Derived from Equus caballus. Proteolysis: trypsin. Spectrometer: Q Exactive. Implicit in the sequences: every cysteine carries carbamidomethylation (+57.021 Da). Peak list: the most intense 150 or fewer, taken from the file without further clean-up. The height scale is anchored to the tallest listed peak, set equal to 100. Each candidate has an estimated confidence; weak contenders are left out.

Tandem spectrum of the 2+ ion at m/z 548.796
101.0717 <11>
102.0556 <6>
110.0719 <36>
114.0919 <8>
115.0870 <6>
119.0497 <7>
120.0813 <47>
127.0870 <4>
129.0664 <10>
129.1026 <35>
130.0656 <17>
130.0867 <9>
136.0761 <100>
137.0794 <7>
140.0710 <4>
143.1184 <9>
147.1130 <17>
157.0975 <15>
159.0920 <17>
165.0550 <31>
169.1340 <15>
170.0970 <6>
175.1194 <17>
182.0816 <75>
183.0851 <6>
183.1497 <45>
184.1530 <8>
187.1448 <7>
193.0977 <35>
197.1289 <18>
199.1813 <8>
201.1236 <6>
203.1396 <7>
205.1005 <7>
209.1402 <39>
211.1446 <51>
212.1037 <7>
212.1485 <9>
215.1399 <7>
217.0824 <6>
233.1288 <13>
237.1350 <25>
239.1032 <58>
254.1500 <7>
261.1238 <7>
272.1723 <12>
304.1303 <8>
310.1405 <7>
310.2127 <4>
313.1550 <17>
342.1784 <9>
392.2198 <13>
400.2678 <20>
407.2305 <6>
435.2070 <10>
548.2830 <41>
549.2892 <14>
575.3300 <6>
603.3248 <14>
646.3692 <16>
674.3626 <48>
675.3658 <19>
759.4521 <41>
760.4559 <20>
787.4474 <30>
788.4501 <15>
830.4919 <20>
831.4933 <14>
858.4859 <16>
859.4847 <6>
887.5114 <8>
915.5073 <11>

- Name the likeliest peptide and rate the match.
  {"RPYSVAIAGY": "secure"}

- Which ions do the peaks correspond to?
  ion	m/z
y1	182.0816
y2	239.1032
y3	310.1405
b5	603.3248
b6	674.3626
b7	787.4474
b8	858.4859
b9	915.5073
b2-NH3	237.1350
a5	575.3300
a6	646.3692
a7	759.4521
a8	830.4919
a9	887.5114
imm. Y	136.0761
imm. Y+i	137.0794
y1+i	183.0851
b6+i	675.3658
a7+i	760.4559
b7+i	788.4501
a8+i	831.4933
b8+i	859.4847

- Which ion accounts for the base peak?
  m/z 136.0761 corresponds to imm. Y, i.e. the immonium ion of tyrosine.

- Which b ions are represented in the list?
  b5, b6, b7, b8 and b9.

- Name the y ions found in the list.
  y1, y2 and y3.

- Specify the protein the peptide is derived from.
  Complement C3 (C3, A0A9L0RG95), residues 1258 to 1267.